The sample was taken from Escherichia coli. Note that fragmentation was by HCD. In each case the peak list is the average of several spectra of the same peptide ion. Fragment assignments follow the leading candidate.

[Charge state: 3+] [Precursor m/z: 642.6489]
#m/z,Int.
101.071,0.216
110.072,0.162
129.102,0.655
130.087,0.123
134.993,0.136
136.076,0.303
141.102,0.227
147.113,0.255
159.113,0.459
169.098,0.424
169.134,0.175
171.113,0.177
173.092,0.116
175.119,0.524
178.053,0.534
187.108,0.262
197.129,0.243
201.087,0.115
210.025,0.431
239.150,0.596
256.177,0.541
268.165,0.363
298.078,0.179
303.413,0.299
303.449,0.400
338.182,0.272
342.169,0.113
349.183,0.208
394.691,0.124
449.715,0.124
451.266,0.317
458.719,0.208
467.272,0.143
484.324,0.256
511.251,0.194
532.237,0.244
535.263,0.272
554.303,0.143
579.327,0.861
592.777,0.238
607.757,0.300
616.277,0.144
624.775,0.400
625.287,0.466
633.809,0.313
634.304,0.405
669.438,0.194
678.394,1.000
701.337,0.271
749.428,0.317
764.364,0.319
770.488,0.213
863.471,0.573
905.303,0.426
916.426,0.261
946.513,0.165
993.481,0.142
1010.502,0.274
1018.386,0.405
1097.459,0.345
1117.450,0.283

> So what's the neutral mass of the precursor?
Using (m/z − 1.00728) × 3, the mass is 1924.925 Da.

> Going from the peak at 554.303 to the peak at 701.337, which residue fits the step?
The spacing comes out at 147.034. That corresponds to methionine (M) with oxidation, residue mass 147.035.

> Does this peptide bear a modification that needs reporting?
Modified: yes (oxidation on M6 and oxidation on M9).

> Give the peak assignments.
101.071 [imm. Q]; 136.076 [imm. Y]; 171.113 [internal AV]; 175.119 [y1]; 239.150 [b2-NH3]; 256.177 [b2]; 338.182 [y2]; 342.169 [b6-H2O^2+]; 394.691 [b7^2+]; 449.715 [b8-H2O^2+]; 451.266 [y3]; 458.719 [b8^2+]; 467.272 [b4]; 532.237 [b9^2+]; 554.303 [b5]; 579.327 [y4]; 624.775 [b11^2+]; 625.287 [b11^2+ 13C]; 678.394 [y5]; 701.337 [b6]; 749.428 [y6]; 863.471 [y7]; 916.426 [b8]; 946.513 [y8-CH4SO]; 993.481 [y8-NH3]; 1010.502 [y8]

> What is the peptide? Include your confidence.
1. VRPNSM(+15.99)SQM(+15.99)NAVQLYR (99%)

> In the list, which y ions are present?
y1, y2, y3, y4, y5, y6, y7 and y8.